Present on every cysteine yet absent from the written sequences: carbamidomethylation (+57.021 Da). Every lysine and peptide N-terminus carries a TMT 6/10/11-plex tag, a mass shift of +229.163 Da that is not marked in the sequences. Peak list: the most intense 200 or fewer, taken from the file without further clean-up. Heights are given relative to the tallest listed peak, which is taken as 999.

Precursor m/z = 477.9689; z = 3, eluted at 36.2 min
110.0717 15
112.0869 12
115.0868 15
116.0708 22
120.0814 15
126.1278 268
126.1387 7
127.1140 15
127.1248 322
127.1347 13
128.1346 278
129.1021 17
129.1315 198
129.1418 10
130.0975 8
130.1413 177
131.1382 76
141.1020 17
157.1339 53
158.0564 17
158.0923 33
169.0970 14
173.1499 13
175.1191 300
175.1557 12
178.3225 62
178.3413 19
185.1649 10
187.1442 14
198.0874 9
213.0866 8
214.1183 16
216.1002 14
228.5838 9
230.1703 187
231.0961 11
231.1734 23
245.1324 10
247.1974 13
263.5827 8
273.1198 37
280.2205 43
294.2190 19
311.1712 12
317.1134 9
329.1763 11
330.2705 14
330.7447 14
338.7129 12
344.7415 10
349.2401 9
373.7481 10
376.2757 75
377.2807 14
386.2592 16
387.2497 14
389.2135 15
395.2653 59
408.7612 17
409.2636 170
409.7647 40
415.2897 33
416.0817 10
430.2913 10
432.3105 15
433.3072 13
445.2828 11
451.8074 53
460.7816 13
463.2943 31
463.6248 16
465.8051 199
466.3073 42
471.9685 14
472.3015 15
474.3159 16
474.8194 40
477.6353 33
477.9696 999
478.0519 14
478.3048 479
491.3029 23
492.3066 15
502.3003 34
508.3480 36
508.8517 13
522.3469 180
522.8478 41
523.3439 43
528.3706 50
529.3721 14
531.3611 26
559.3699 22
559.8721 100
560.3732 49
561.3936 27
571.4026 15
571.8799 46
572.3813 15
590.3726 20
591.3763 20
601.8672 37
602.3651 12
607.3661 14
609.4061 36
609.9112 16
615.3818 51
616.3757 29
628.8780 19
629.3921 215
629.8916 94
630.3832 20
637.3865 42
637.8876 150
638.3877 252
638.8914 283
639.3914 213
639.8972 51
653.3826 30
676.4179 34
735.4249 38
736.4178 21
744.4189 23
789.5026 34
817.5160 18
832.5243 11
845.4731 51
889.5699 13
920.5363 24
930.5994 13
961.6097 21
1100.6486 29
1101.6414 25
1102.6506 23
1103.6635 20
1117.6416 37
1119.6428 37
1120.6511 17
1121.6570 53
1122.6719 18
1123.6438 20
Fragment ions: 175.12: y1, 389.21: y3, 502.30: y4, 615.38: y5, 744.42: y6, 845.47: y7, 294.22: b1 2+, 344.74: b2 2+, 817.52: b3, 409.26: b3 2+, 930.60: b4, 465.81: b4 2+, 522.35: b5 2+, 571.88: b6 2+, 629.39: b7 2+, 158.09: y1-NH3, 273.12: y2-NH3, 471.97: precursor-H2O 3+, 477.97: precursor 3+, 112.09: imm. R-NH3, 230.17: intact tag, 126.13: tag reporter, 127.12: tag reporter, 127.13: tag reporter, 128.13: tag reporter, 129.13: tag reporter, 129.14: tag reporter, 130.14: tag reporter, 131.14: tag reporter, 231.17: intact tag isotope, 409.76: b3 2+ isotope, 466.31: b4 2+ isotope, 472.30: precursor-H2O 3+ isotope, 478.30: precursor 3+ isotope, 522.85: b5 2+ isotope, 572.38: b6 2+ isotope, 629.89: b7 2+ isotope
Candidates, best first:
1) KTELLVDR (prob. 0.99)
Modifications: only the fixed ones
Monoisotopic mass: 1430.8863 Da
Precursor error: -1.0 ppm
Intensity explained: 59%
Cleavages seen: 7 of 7
Measured neutral mass: 1430.885 Da

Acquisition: The sample analysed here came from Homo sapiens. Protease for the digest: trypsin. The fragmentation method was HCD, and the measurements were made on Orbitrap Fusion Lumos.